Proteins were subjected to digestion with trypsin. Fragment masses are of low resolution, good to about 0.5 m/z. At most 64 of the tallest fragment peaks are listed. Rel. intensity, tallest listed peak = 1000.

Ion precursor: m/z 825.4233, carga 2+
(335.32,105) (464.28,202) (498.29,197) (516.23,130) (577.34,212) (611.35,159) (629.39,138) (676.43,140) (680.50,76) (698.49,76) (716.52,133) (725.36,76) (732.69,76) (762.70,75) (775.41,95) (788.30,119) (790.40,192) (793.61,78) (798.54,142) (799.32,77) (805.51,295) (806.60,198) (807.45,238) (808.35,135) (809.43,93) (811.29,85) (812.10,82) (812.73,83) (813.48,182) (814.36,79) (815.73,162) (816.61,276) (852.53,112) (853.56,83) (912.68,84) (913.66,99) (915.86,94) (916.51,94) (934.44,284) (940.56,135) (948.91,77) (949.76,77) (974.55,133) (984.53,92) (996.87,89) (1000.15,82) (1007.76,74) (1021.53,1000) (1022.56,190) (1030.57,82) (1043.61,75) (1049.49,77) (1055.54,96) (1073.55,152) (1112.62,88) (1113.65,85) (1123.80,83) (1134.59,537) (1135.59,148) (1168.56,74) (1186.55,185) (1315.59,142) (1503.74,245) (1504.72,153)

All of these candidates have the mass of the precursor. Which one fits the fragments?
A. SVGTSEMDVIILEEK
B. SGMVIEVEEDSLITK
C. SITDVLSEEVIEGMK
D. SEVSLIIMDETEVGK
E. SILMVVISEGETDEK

SITDVLSEEVIEGMK, choice C. For the b and y ions, the match counts are 3 for A, 6 for B, 17 for C, 5 for D and 4 for E.

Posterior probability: 90%
Assignments: [(335.32, "y3+"), (464.28, "y4+"), (498.29, "b5-H2O+"), (516.23, "b5+"), (577.34, "y5+"), (611.35, "b6-H2O+"), (629.39, "b6+"), (676.43, "y6+"), (698.49, "b7-H2O+"), (716.52, "b7+ or y13-H2O++"), (725.36, "y13++"), (805.51, "y7+"), (806.60, "y7+ isotope"), (816.61, "precursor-H2O++"), (916.51, "y8-H2O+"), (934.44, "y8+"), (974.55, "b9+"), (1021.53, "y9+"), (1022.56, "y9+ isotope"), (1055.54, "b10-H2O+"), (1073.55, "b10+"), (1134.59, "y10+"), (1135.59, "y10+ isotope"), (1168.56, "b11-H2O+"), (1186.55, "b11+"), (1315.59, "b12+"), (1503.74, "b14+"), (1504.72, "b14+ isotope")]